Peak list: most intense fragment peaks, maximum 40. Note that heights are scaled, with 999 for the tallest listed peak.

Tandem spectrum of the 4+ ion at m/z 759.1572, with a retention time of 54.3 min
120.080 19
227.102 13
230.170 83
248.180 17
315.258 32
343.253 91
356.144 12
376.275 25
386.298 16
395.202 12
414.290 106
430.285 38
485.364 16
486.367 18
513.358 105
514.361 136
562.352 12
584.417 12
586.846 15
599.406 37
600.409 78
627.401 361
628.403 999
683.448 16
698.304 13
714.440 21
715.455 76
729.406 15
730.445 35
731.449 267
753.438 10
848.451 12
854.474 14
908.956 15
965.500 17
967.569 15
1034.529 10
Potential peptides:
#1 [+229.1629]-TVPPETLHIDEDDRPELVWWK[+229.1629] (fairly high, 90%)
Elemental formula: C134[13C]8H215N31[15N]2O40
Precursor mass error: -0.5 ppm
Explained intensity: 9%
Bond coverage: 9 of 20
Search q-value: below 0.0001
Protein: Importin-8 (IPO8, O15397)
Protein's organism: Homo sapiens
Observed mass: 3032.600 Da
Order taken from the database: T1-V2, P3-E5, D10-D12, D13-W19
Peak assignments: 230.170 cleaved tag, 376.275 y(1), 430.285 b(2), 562.352 y(2), 729.406 y(9)++, 753.438 b(5), 854.474 b(6), 908.956 y(12)++, 965.500 y(13)++, 967.569 b(7)

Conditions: organism=Homo sapiens. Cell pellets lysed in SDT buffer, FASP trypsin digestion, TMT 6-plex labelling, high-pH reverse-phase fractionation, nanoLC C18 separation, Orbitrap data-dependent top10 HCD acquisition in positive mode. The enzyme used for digestion was trypsin. MS instrument: Orbitrap Fusion | fragmentation: HCD.